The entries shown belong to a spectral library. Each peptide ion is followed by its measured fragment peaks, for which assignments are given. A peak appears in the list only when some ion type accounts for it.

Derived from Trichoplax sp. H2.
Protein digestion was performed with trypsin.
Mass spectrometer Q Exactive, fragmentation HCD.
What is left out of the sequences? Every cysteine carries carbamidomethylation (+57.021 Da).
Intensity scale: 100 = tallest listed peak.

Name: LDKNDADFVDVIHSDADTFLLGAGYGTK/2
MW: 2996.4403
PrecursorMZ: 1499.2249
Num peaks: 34
305.180 26 y3
468.243 14 y4
525.266 81 y5
586.279 14 b5
596.297 11 y6
653.322 100 y7
766.407 61 y8
772.345 50 b7
879.488 40 y9
1000.460 11 b9-18
1018.477 32 b9
1026.552 9 y10
1127.608 51 y11
1133.498 42 b10
1206.593 10 y23^2
1232.574 12 b11
1313.661 39 y13
1345.672 28 b12
1367.133 9 b26-17^2
1376.142 9 y26-18^2
1385.171 36 y26^2
1482.713 33 b13
1490.215 11 prec-18^2
1490.705 73 prec-17^2
1515.721 26 y15
1516.711 27 y15 iso1
1652.782 70 y16
1684.759 31 b15
1765.847 49 y17
1864.931 27 y18
1870.822 16 b17
1871.816 31 b17 iso1
1979.963 16 y19
2345.093 26 b21
Confidence: near certain